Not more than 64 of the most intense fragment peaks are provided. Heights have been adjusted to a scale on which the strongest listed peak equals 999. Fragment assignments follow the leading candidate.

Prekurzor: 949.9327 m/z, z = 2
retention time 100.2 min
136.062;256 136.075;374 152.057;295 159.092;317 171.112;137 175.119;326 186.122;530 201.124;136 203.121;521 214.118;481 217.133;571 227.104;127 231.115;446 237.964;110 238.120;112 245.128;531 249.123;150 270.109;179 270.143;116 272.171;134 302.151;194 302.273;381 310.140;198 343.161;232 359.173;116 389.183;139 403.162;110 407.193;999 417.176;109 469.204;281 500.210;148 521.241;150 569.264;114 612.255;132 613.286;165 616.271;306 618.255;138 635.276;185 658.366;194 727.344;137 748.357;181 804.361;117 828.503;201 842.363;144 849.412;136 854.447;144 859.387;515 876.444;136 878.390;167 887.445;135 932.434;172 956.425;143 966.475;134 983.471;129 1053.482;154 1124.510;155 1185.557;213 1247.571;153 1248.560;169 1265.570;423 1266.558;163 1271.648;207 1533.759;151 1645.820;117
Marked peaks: 310.140 = y3 +FGS | 407.193 = y4 +P | 521.241 = y5 +N | 635.276 = y7 +GG | 748.357 = y8 +L | 849.412 = y9 +T | 1265.570 = y13 | 214.118 = b2 +NV | 343.161 = b3 +E | 389.183 = y4-18 | 618.255 = y7-17 | 1248.560 = y13-17 | 469.204 = b5-18 | 616.271 = b6-18 | 1247.571 = b12-17 | 186.122 = a2 | 270.109 = int PGD | 302.151 = int FPG | 359.173 = int NPF | 417.176 = int FPGD
Candidate: NVEGSFPGDFTLGGNPFGS
Match confidence: 99%
PTMs: none
Calculated mass: 1897.8483 Da
Share of listed intensity explained: 36%
Bonds covered: 9 of 18
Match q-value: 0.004
Measured neutral mass: 1897.851 Da
Residues the ladder does not order: N1-V2, G4-F6, P7-F10, F17-S19

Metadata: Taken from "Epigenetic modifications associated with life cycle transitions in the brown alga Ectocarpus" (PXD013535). The sample is from Ectocarpus siliculosus. Sample conditions: strain: Ec32; material: histones from isolated nuclei; extract: acid-extracted histones, SDS-PAGE gel band, protease digest. Protein digestion was performed with trypsin. The peptide ions were fragmented by HCD; the mass spectrometer was Q Exactive HF-X.